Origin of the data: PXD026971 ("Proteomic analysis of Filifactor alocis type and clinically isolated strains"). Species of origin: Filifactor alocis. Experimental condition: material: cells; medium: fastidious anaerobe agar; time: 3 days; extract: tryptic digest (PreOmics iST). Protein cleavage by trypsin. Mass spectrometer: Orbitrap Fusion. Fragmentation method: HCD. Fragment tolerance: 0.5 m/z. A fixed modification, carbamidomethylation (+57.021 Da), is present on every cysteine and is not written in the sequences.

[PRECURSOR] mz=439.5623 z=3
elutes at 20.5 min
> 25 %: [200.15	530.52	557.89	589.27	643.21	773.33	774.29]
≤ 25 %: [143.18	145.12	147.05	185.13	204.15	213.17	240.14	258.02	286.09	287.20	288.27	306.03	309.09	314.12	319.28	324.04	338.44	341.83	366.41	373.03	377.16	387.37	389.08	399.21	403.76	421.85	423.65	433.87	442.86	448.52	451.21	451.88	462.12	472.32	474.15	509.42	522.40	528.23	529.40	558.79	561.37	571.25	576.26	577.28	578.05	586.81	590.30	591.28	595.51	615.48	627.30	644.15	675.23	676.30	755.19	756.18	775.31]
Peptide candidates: {"SGISAKPSPDTEK": "firm"}
Modifications: none; Calculated monoisotopic mass: 1315.6620 Da; Precursor mass error: +2.4 ppm; Share of listed intensity explained: 41%; Bonds covered: 9 of 12; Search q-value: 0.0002; From protein: TldD/PmbA family protein (HMPREF0389_01308, D6GT70); Residues: 47-59; Organism: Filifactor alocis; Measured neutral mass: 1315.665 Da; Order not shown by the fragments: S4-A5, P9-D10, T11-E12
What each peak is:
773.33  y7
530.52  y10²⁺
774.29  y7 M+1
589.27  y5
145.12  b2
387.37  y7²⁺
377.16  y3
586.81  y11²⁺
451.21  y8²⁺
676.30  y6
147.05  y1
240.14  b3-H2O
615.48  y12²⁺
571.25  y5-H2O
474.15  y4-H2O